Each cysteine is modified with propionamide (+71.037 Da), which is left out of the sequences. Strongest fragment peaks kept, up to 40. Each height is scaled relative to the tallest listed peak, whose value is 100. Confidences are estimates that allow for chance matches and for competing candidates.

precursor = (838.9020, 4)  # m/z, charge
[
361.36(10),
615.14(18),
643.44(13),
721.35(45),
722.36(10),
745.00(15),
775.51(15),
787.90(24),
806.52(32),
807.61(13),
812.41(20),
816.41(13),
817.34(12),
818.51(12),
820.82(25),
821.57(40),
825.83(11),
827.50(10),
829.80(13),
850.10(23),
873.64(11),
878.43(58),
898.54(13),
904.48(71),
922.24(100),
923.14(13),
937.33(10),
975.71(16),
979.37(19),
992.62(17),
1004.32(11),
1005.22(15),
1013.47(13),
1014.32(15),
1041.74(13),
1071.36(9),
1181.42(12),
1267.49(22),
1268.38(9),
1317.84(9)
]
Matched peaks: y6 (721.35), y6++ (361.36), y16++ (816.41), y17++ (873.64), y18++ (922.24), y18+++ (615.14), y19++ (979.37), y21+++ (745.00), y22+++ (787.90), y24+++ (850.10), y25+++ (904.48), y26+++ (937.33), b6 (643.44), b7 (806.52), b24++ (1267.49), y9 or b9 (992.62), b22++ or y22++ (1181.42), y6 iso1 (722.36), b7 iso1 (807.61)
Best hit: ITDVDVYSVEM[+15.9949]QNPDITKPAGAGDVPEANYK
Chance of being right: 90%
PTMs: oxidation on M11; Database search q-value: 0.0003; Protein: Glycine reductase complex component C subunit beta (Protein PC beta) (grdC, Q185M4)

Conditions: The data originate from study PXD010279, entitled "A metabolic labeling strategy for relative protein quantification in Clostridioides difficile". The biological source of the sample is Clostridioides difficile 630. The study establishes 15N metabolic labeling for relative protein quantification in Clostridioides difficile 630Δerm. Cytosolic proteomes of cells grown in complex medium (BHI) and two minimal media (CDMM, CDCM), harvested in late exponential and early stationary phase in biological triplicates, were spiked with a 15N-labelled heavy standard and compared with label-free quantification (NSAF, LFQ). Recorded for this sample: strain: 630Δerm; material: cells; extract: cytosolic protein fraction; medium: brain heart infusion (BHI) complex medium; time: late exponential phase; internal standard: 15N-labelled cells grown on 15N-CDCM. Proteolysis: trypsin. The instrument was LTQ Orbitrap Velos, and the fragmentation method was CID. Fragment tolerance: 0.5 m/z.